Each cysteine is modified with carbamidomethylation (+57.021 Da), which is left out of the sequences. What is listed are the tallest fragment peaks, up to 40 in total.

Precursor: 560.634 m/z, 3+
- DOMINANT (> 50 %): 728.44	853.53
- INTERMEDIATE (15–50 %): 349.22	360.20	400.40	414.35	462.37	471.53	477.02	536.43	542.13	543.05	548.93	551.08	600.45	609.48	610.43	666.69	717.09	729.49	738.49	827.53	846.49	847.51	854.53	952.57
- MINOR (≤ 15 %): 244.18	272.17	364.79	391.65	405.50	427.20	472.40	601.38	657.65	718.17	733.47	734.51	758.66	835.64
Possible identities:
#1 KQTLEQVDEFLTTK | 99%
Mods: none
Formula: C74H122N18O26
Share of listed intensity explained: 72%
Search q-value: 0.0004
Neutral mass: 1678.880 Da
Residues the ladder does not order: K1-E5, T13-K14
Labelled peaks: 349.22 [y3+] | 364.79 [b6++] | 405.50 [b7-H2O++] | 414.35 [b7++] | 427.20 [y7++] | 462.37 [y4+] | 471.53 [b8++ or b4+] | 477.02 [y8++] | 536.43 [b9++] | 600.45 [b5+] | 601.38 [b5+ isotope] | 609.48 [y5+] | 610.43 [y5+ isotope] | 657.65 [b11-H2O++] | 666.69 [b11++] | 717.09 [b12++] | 728.44 [b6+] | 729.49 [b6+ isotope] | 738.49 [y6+] | 758.66 [b13-H2O++] | 827.53 [b7+] | 853.53 [y7+] | 854.53 [y7+ isotope] | 952.57 [y8+]

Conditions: Sample from Populus tremula x Populus alba. Experimental condition: strain: INRA 717-1B4; material: leaf; extract: chitin bead affinity pull-down, SDS-PAGE gel slice in-gel tryptic digest. Protease used: trypsin. Mass spectrometer: LTQ Orbitrap Velos. The fragment scans are low resolution (about ±0.5 m/z).